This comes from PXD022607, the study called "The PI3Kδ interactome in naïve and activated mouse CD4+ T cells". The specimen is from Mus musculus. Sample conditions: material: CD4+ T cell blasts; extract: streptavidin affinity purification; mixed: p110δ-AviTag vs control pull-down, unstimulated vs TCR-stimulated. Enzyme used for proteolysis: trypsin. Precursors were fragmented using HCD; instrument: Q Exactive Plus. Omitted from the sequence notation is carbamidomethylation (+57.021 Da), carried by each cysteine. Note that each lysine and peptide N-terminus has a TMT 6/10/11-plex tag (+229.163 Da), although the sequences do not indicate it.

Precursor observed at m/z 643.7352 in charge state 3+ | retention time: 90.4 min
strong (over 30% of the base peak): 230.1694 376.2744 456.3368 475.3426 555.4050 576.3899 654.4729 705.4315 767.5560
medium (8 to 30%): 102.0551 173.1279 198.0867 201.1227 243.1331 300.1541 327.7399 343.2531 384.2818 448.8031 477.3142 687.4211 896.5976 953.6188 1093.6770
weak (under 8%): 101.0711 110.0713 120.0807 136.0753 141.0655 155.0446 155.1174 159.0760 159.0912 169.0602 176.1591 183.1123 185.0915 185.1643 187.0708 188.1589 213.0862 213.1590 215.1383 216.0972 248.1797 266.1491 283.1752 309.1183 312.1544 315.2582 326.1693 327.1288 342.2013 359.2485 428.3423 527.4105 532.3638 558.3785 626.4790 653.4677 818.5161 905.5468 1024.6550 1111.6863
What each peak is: y1 +K (376.2744) | y2 +V (475.3426) | y3 +T (576.3899) | y4 +E (705.4315) | y5 +L (818.5161) | y6 +S (905.5468) | b1 +L (343.2531) | b2 +I (456.3368) | b3 +V (555.4050) | b4 +V (654.4729) | b5 +L (767.5560) | b6 +E (896.5976) | b7 +G (953.6188) | b8 +A (1024.6550) | b9 +S (1111.6863) | y1-NH3 (359.2485) | y3-H2O (558.3785) | y4-H2O (687.4211) | b9-H2O (1093.6770) | a1 (315.2582) | a2 (428.3423) | a3 (527.4105) | a4 (626.4790) | AS-H2O internal (141.0655) | AS internal (159.0760) | EG-H2O internal (169.0602) | SL-CO internal (173.1279) | SL-H2O internal (183.1123) | IV-CO internal (185.1643) | EG internal (187.0708) | GAS-H2O internal (198.0867) | SL internal (201.1227) | IV internal (213.1590) | LE-CO internal (215.1383) | GAS internal (216.0972) | LE internal (243.1331) | LEG internal (300.1541) | VLE internal (342.2013) | E immonium (102.0551) | whole tag (230.1694)
Best match: LIVVLEGASLETVK (99%)
Modifications: only the fixed ones | Formula: C83[13C]8H159N17[15N]2O25 | Mass error: -6.5 ppm | Bonds covered: 13 of 13 | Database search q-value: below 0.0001 | Organism: Mus musculus | Neutral mass: 1928.184 Da